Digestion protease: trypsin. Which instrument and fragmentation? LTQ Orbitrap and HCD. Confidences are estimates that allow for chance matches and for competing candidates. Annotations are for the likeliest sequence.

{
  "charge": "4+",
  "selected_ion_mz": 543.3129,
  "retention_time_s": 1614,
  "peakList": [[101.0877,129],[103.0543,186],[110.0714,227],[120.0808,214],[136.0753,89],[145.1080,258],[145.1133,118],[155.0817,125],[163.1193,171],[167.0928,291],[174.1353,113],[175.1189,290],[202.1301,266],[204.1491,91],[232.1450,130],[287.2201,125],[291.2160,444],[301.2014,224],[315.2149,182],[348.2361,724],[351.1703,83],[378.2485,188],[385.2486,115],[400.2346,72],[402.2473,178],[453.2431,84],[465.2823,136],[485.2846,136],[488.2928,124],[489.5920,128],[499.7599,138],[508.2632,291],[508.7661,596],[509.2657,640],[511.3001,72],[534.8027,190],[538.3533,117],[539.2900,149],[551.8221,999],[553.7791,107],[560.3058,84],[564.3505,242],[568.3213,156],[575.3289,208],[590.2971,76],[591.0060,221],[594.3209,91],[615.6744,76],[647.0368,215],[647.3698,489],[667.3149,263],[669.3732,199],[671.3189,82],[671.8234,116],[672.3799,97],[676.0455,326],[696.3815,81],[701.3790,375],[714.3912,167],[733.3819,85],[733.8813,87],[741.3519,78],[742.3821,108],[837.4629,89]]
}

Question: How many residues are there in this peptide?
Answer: It contains 17 residues.

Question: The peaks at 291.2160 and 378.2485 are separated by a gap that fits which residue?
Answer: The observed gap, 87.0325, agrees with the residue mass of serine (S), 87.0320.

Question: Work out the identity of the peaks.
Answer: 291.2160 y1, 378.2485 y2, 465.2823 y3, 564.3505 y4, 551.8221 y9++, 701.3790 y12++, 591.0060 y14+++, 647.0368 y16+++, 232.1450 b1, 400.2346 b3, 385.2486 b5++, 534.8027 b8++, 204.1491 a1, 301.2014 a2, 538.3533 internal PAPK[+144.1021], 669.3732 internal PK[+144.1021]PSD, 647.3698 y16+++ M+1

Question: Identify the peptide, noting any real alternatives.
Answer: {"[+144.1021]-SPAPK[+144.1021]PSDLRPGDVSSK[+144.1021]": "confident"}

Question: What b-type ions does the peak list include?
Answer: b1, b3, b5 and b8.